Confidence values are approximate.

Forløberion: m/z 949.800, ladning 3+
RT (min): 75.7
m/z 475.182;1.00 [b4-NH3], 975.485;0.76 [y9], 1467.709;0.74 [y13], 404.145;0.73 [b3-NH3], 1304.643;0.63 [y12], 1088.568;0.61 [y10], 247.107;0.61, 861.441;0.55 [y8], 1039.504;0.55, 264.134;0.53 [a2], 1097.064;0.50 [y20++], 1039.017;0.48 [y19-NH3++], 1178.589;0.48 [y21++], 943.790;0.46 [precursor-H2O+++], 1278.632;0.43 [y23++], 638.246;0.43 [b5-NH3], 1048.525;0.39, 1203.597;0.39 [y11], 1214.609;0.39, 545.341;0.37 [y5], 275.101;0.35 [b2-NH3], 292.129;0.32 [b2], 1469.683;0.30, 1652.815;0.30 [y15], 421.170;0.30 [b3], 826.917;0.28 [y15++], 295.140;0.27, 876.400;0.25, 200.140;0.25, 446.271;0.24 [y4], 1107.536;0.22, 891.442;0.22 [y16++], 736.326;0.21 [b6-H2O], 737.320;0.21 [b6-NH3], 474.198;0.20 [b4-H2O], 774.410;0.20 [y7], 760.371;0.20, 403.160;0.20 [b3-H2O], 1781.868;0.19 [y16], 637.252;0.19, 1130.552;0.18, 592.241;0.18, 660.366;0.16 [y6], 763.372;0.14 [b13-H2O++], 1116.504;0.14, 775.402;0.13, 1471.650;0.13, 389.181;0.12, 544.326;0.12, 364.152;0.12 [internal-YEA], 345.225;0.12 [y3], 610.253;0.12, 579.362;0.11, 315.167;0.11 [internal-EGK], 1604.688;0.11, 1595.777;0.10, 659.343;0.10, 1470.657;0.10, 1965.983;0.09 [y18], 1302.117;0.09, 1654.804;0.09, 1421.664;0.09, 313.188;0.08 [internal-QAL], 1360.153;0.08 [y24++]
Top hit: QYEAYVQALEGKYTDLNSNDVTGLR
ID confidence: 0.99
Lower-ranked matches: nothing close
Mods: none
Elemental formula: C124H191N33O44
Monoisotopic mass: 2846.3723 Da
Backbone bonds with an ion: 19 of 24
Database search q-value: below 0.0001
Measured neutral mass: 2846.378 Da
Order not shown by the fragments: V6-Q7, A8-L9, G11-K12, G23-R25

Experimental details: Sample from Mus musculus. The study asks how the Xist-binding protein SPEN mediates gene silencing during X-chromosome loss of activity in mouse embryos and embryonic stem cells. Proteomics after GFP-trap pull-down from nuclear extracts was used to identify protein partners of SPEN's SPOC domain. Conditions of this sample: material: nuclear extract; extract: GFP-trap immunoprecipitate. Enzyme: trypsin. Instrument: Q Exactive HF-X; fragmentation: HCD.